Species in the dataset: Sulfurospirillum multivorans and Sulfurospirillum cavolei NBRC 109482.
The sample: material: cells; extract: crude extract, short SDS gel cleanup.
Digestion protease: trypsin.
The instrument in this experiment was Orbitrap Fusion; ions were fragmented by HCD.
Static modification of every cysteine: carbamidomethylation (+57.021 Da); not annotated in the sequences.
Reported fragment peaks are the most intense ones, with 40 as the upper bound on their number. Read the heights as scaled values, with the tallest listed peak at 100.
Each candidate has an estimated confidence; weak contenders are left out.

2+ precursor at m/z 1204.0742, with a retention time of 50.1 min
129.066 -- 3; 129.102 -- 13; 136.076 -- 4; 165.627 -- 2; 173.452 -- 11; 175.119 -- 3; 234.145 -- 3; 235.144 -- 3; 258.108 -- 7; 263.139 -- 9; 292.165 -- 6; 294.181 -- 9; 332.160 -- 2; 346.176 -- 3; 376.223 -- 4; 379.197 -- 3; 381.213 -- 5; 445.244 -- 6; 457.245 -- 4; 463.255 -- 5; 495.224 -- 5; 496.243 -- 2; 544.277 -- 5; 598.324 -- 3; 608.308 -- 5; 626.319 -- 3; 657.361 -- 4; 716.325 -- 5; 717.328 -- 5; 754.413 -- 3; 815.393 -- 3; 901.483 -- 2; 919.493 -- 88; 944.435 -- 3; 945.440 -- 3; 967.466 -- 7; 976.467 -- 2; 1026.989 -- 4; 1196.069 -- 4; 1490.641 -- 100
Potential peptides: {"GAEVTSGANTNAYKVEVGYDFSK": "90%"}
PTMs: none
Theoretical neutral mass: 2406.1339 Da
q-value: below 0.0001
Protein: Outer membrane porin (SMUL_0926, A0AA86AMI0)
Position in protein: 341-363
Taxon: Sulfurospirillum multivorans
Identified fragments: 129.102 = y1-H2O, 258.108 = b3, 716.325 = y6, 381.213 = y3, 136.076 = imm Y, 945.440 = y8 M+1, 944.435 = y8, 815.393 = y7, 129.066 = b2, 234.145 = y2, 496.243 = y4